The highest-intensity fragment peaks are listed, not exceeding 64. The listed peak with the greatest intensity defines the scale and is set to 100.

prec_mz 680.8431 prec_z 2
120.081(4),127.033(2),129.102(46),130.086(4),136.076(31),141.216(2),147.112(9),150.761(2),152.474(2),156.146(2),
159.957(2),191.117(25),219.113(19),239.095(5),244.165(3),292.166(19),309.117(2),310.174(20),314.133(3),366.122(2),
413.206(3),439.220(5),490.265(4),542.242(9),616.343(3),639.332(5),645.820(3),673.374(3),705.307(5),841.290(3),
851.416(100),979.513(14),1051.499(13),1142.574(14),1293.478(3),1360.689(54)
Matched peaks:
147.11 y1 +K
310.17 y2 +Y
439.22 y3 +E
639.33 y5 +TV
851.42 y7 +PD
979.51 y8 +K
490.27 y8++
1142.57 y9 +Y
219.11 b2 +AF
1051.50 b9
129.10 y1-H2O
130.09 y1-NH3
292.17 y2-H2O
191.12 a2
1360.69 prec
314.13 internal PDT
413.21 internal PDTV
705.31 internal PDTVEY
120.08 immonium F
136.08 immonium Y
Matches:
- AFYKPDTVEYK | firm, 99%
Modifications: none; Elemental formula: C65H93N13O19; Mass error: +0.4 ppm; Bonds covered: 7 of 10; Residues whose order the peaks leave open: A1-F2, P5-D6, T7-V8

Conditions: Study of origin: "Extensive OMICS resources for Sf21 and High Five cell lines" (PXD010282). The study covers Spodoptera frugiperda and Trichoplusia ni. Experimental condition: strain: High Five; material: cells; extract: tryptic peptides, high pH reversed-phase prefractionated; method: MaxQuant Andromeda peak list, HCD FTMS. enzyme=trypsin. These are deconvoluted peaks, so an ion of higher charge, the precursor included, can appear at its 1+ m/z.